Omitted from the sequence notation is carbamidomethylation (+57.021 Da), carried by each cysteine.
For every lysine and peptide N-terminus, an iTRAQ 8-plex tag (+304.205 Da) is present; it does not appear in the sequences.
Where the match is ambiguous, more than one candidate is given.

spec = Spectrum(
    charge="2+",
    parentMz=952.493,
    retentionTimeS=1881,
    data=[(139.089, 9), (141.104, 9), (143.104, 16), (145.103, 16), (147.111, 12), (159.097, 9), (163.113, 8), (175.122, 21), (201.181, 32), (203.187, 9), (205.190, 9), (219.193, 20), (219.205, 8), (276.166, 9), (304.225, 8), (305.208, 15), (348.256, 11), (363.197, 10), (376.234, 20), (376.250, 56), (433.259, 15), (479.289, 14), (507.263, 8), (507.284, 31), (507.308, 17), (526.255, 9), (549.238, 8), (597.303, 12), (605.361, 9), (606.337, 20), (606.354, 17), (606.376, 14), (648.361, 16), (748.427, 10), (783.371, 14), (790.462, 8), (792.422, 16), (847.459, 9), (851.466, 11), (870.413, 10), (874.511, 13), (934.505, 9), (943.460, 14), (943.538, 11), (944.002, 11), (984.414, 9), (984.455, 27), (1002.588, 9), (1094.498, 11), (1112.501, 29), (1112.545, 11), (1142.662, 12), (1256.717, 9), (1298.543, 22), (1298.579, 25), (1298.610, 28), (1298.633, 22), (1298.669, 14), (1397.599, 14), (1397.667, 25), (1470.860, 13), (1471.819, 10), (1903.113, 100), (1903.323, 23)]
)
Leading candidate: AMVWQNSWAYSTR, 0.99
Modified residues: only the fixed ones | Formula: C79[13C]7H126N23[15N]O23S | Bond coverage: 12 of 12 | Measured neutral mass: 1902.971 Da | Order not fixed by the main ion series: none
Peak identities:
mz,ion
175.122,y1
276.166,y2
348.256,a1
363.197,y3
376.250,b1
479.289,a2
507.284,b2
526.255,y4
597.303,y5
606.354,b3
783.371,y6
792.422,b4
870.413,y7
943.460,precursor-H2O 2+
984.455,y8
1094.498,y9-H2O
1112.501,y9
1298.579,y10
1397.667,y11

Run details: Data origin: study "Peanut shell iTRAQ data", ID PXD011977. The material is from Arachis hypogaea. The proteins were cleaved with trypsin. Acquisition was done on TripleTOF 5600.